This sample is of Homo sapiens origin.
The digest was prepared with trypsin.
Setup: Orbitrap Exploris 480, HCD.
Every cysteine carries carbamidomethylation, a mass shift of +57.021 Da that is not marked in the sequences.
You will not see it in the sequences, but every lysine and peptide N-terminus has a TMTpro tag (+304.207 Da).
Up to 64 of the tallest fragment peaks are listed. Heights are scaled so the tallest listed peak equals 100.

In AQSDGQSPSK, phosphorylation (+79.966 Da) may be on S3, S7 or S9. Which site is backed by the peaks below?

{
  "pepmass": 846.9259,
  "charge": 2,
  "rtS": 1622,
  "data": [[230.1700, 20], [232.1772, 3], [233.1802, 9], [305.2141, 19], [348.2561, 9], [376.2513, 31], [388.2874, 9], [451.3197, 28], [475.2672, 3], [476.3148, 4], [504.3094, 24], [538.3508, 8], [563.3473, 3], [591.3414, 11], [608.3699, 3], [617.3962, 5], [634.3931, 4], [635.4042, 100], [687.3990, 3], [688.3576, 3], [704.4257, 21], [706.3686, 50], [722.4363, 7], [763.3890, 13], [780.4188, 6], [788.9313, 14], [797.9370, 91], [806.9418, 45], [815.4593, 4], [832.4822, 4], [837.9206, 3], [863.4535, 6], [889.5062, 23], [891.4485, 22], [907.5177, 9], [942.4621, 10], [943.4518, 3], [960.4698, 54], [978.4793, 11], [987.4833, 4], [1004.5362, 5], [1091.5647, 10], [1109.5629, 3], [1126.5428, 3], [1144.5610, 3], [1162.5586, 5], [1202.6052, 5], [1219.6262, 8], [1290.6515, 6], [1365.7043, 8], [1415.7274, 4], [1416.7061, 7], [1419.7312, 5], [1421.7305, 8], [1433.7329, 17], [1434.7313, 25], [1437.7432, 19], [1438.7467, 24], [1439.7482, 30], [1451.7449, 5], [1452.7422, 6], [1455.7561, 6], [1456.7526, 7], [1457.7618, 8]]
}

Answer: S7 (AQSDGQS[Phospho]PSK). The evidence from y(2) at 538.3508 and y(3) at 635.4042 fits S7 and not S9. When tested against b(4) at 706.3686, b(5) at 763.3890 and b(6) at 891.4485, the placement at S7 holds and the placement at S3 does not.

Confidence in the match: 0.99
Identified fragments:
635.40: y(3)
797.94: precursor-H3PO4++
960.47: b(7)-H3PO4
706.37: b(4)
376.25: b(1)
451.32: y(1)
504.31: b(2)
889.51: y(6)-H3PO4
891.45: b(6)
704.43: y(4)-H3PO4
305.21: cleaved tag
763.39: b(5)
591.34: b(3)
1091.56: y(8)-H3PO4
348.26: a(1)
538.35: y(2)
1219.63: y(9)-H3PO4
863.45: a(6)
1004.54: y(7)-H3PO4
617.40: y(3)-H2O
476.31: a(2)
832.48: y(5)-H3PO4
987.48: y(6)
1144.56: b(9)-H3PO4
837.92: precursor-H2O++
688.36: b(4)-H2O
563.35: a(3)